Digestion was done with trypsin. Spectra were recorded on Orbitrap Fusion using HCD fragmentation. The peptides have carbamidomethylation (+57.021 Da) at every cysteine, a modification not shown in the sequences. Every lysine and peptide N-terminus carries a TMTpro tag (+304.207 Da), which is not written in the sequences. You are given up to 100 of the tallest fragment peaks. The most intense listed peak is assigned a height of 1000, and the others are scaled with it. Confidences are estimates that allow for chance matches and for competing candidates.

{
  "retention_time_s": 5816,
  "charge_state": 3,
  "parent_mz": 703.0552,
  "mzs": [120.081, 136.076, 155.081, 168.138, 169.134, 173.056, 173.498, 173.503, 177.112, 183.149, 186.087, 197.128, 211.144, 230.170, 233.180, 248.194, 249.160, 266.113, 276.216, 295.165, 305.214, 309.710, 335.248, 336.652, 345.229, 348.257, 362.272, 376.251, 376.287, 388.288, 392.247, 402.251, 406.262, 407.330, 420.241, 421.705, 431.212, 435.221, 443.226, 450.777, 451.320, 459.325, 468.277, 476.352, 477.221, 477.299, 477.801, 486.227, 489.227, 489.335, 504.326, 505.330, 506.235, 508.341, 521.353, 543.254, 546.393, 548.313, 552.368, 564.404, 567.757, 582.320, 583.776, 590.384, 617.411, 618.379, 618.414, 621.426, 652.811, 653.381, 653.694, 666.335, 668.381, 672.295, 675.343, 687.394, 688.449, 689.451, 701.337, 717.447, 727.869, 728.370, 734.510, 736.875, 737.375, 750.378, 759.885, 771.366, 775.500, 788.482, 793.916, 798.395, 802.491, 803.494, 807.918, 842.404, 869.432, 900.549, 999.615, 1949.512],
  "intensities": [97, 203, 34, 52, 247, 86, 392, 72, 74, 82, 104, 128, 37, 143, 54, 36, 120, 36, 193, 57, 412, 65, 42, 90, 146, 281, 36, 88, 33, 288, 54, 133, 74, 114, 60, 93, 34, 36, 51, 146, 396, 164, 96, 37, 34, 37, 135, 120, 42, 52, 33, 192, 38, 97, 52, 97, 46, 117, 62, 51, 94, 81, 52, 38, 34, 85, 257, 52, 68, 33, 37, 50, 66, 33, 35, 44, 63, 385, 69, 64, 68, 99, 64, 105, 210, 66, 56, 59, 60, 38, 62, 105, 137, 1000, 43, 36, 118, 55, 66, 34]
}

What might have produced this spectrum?
LATVNPEFYSETK
Estimated confidence: almost certain, 99%

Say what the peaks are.
120.08 [imm(F)]; 136.08 [imm(Y)]; 305.21 [intact tag]; 451.32 [y1]; 489.34 [b2]; 552.37 [y2]; 590.38 [b3]; 689.45 [b4]; 775.50 [a5]; 803.49 [b5]; 900.55 [b6]

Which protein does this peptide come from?
5'-3' DNA helicase ZGRF1 (Zgrf1, A0A8I5Y8G8), residues 1378 to 1390.

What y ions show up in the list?
y1 and y2.